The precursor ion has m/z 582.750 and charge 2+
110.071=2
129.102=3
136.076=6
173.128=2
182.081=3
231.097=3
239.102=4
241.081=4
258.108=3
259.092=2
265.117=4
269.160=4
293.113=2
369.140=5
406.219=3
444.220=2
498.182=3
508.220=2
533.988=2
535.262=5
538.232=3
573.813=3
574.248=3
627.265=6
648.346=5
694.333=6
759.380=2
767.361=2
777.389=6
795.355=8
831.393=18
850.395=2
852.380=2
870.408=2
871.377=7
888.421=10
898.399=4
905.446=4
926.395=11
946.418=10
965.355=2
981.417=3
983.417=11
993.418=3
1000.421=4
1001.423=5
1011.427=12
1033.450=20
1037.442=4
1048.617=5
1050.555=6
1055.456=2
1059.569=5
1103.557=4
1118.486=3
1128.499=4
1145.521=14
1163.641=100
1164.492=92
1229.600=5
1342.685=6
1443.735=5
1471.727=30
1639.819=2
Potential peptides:
* MSDHRPAMGY (prob. 99%)
Mods: none | Formula: C48H73N15O15S2 | Calculated mass: 1163.4852 Da | Bonds covered: 8 of 9 | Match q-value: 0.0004 | From protein: Chromodomain-helicase-DNA-binding protein 2 (CHD2, O14647) | Residues the ladder does not order: P6-A7
Peak labels:
- parent, 1164.492
- y9, 1033.450
- y7, 831.393
- b9, 983.417
- b8, 926.395
- y8, 946.418
- b7, 795.355
- immonium Y, 136.076
- y6, 694.333
- b5, 627.265
- a8, 898.399
- y2, 239.102
- y5, 538.232
- y1, 182.081
- y9-18^2, 508.220
- a7, 767.361
- immonium H, 110.071

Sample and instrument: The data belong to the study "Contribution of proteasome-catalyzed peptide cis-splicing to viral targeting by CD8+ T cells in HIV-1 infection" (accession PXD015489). Source organism: Homo sapiens. Recorded for this sample: strain: C8166; material: T cell line cells; treatment: uninfected; extract: HLA class I-bound peptides (W6/32 immunoprecipitation). A protease was not used on the sample before the peptides were measured. Acquired on Orbitrap Fusion Lumos.